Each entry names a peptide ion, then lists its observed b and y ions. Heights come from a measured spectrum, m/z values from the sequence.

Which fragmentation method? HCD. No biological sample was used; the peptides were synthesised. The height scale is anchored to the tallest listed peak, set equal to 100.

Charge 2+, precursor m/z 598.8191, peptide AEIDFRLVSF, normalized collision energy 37
<pre>
• mz:166.086, y:59, label:y1
• mz:201.087, y:65, label:b2
• mz:253.118, y:39, label:y2
• mz:314.171, y:3, label:b3
• mz:366.687, y:2, label:b6²⁺
• mz:621.372, y:18, label:y5
• mz:732.367, y:27, label:b6
• mz:768.440, y:100, label:y6
• mz:845.452, y:20, label:b7
• mz:883.467, y:85, label:y7
• mz:944.520, y:14, label:b8
• mz:996.551, y:55, label:y8
• mz:1031.552, y:4, label:b9
• mz:1125.594, y:4, label:y9
</pre>

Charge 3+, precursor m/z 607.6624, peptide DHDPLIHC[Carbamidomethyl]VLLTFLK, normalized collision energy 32
<pre>
• mz:147.113, y:36, label:y1
• mz:253.093, y:100, label:b2
• mz:260.197, y:19, label:y2
• mz:368.120, y:69, label:b3
• mz:407.265, y:11, label:y3
• mz:414.704, y:22, label:b7²⁺
• mz:494.719, y:31, label:b8²⁺
• mz:508.313, y:15, label:y4
• mz:544.253, y:32, label:b9²⁺
• mz:565.823, y:50, label:y9²⁺
• mz:578.257, y:29, label:b5
• mz:600.795, y:49, label:b10²⁺
• mz:621.397, y:16, label:y5
• mz:622.365, y:11, label:y10²⁺
• mz:657.337, y:19, label:b11²⁺
• mz:678.907, y:7, label:y11²⁺
• mz:691.341, y:37, label:b6
• mz:707.861, y:13, label:b12²⁺
• mz:727.434, y:90, label:y12²⁺
• mz:734.481, y:28, label:y6
• mz:784.947, y:35, label:y13²⁺
• mz:828.400, y:9, label:b7
• mz:833.549, y:25, label:y7
• mz:993.580, y:55, label:y8
• mz:1087.499, y:3, label:b9
• mz:1130.639, y:30, label:y9
• mz:1200.583, y:6, label:b10
• mz:1243.723, y:4, label:y10
</pre>

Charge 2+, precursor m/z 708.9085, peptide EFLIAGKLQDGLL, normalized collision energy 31
<pre>
• mz:132.102, y:10, label:y1
• mz:245.186, y:9, label:y2
• mz:277.118, y:100, label:b2
• mz:390.202, y:70, label:b3
• mz:417.234, y:1, label:y4
• mz:503.286, y:9, label:b4
• mz:545.293, y:5, label:y5
• mz:574.324, y:5, label:b5
• mz:586.819, y:2, label:b11²⁺
• mz:631.345, y:1, label:b6
• mz:658.377, y:4, label:y6
• mz:786.472, y:5, label:y7
• mz:843.493, y:44, label:y8
• mz:872.524, y:4, label:b8
• mz:914.531, y:73, label:y9
• mz:1000.583, y:3, label:b9
• mz:1027.615, y:30, label:y10
• mz:1115.609, y:3, label:b10
• mz:1140.699, y:11, label:y11
• mz:1172.631, y:9, label:b11
• mz:1285.715, y:2, label:b12
</pre>

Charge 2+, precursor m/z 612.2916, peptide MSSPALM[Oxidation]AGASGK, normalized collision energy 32
<pre>
• mz:147.113, y:3, label:y1
• mz:204.134, y:6, label:y2
• mz:219.080, y:11, label:b2
• mz:291.166, y:9, label:y3
• mz:306.112, y:5, label:b3
• mz:362.203, y:3, label:y4
• mz:375.694, y:4, label:y8²⁺
• mz:411.213, y:2, label:y9²⁺
• mz:419.225, y:11, label:y5
• mz:459.739, y:100, label:y10²⁺
• mz:490.262, y:19, label:y6
• mz:503.255, y:23, label:y11²⁺
• mz:587.286, y:1, label:b6
• mz:637.297, y:23, label:y7
• mz:750.381, y:26, label:y8
• mz:821.419, y:19, label:y9
• mz:918.471, y:36, label:y10
• mz:1005.503, y:11, label:y11
• mz:1092.535, y:10, label:y12
</pre>

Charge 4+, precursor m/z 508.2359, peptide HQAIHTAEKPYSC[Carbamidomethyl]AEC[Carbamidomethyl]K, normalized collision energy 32
<pre>
• mz:147.113, y:22, label:y1
• mz:266.125, y:36, label:b2
• mz:294.156, y:64, label:b5²⁺
• mz:307.143, y:79, label:y2
• mz:334.131, y:3, label:y5²⁺
• mz:337.162, y:36, label:b3
• mz:344.680, y:31, label:b6²⁺
• mz:371.865, y:9, label:b10³⁺
• mz:377.647, y:3, label:y6²⁺
• mz:380.198, y:3, label:b7²⁺
• mz:426.219, y:3, label:b11³⁺
• mz:436.186, y:10, label:y3
• mz:444.720, y:17, label:b8²⁺
• mz:450.246, y:91, label:b4
• mz:455.230, y:3, label:b12³⁺
• mz:507.223, y:38, label:y4
• mz:507.705, y:24, label:y8²⁺
• mz:508.574, y:7, label:b13³⁺
• mz:527.566, y:24, label:y13³⁺
• mz:532.253, y:7, label:b14³⁺
• mz:571.752, y:22, label:y9²⁺
• mz:575.267, y:9, label:b15³⁺
• mz:587.305, y:17, label:b5
• mz:588.940, y:3, label:y15³⁺
• mz:628.610, y:3, label:b16³⁺
• mz:631.626, y:9, label:y16³⁺
• mz:636.273, y:7, label:y10²⁺
• mz:667.254, y:33, label:y5
• mz:671.792, y:31, label:y11²⁺
• mz:722.316, y:60, label:y12²⁺
• mz:754.286, y:78, label:y6
• mz:759.390, y:7, label:b7
• mz:790.845, y:10, label:y13²⁺
• mz:797.875, y:9, label:b14²⁺
• mz:888.432, y:12, label:b8
• mz:917.349, y:26, label:y7
• mz:1014.402, y:100, label:y8
• mz:1142.497, y:3, label:y9
</pre>

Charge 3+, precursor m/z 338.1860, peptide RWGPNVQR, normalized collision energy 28
<pre>
• mz:175.119, y:36, label:y1
• mz:201.627, y:2, label:y3²⁺
• mz:303.178, y:31, label:y2
• mz:307.174, y:3, label:y5²⁺
• mz:343.188, y:10, label:b2
• mz:400.209, y:100, label:b3
• mz:402.246, y:23, label:y3
• mz:516.289, y:19, label:y4
• mz:611.305, y:23, label:b5
• mz:613.342, y:2, label:y5
</pre>

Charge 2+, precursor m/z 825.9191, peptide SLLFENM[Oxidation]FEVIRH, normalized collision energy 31
<pre>
• mz:156.077, y:39, label:y1
• mz:201.123, y:100, label:b2
• mz:312.178, y:45, label:y2
• mz:314.207, y:68, label:b3
• mz:425.262, y:27, label:y3
• mz:461.276, y:10, label:b4
• mz:524.330, y:23, label:y4
• mz:531.263, y:9, label:y8²⁺
• mz:590.318, y:4, label:b5
• mz:595.785, y:6, label:y9²⁺
• mz:653.373, y:22, label:y5
• mz:669.319, y:27, label:y10²⁺
• mz:725.861, y:22, label:y11²⁺
• mz:800.441, y:29, label:y6
• mz:851.397, y:4, label:b7
• mz:947.477, y:13, label:y7
• mz:1061.520, y:30, label:y8
• mz:1190.562, y:29, label:y9
• mz:1337.631, y:31, label:y10
• mz:1339.660, y:9, label:b11
</pre>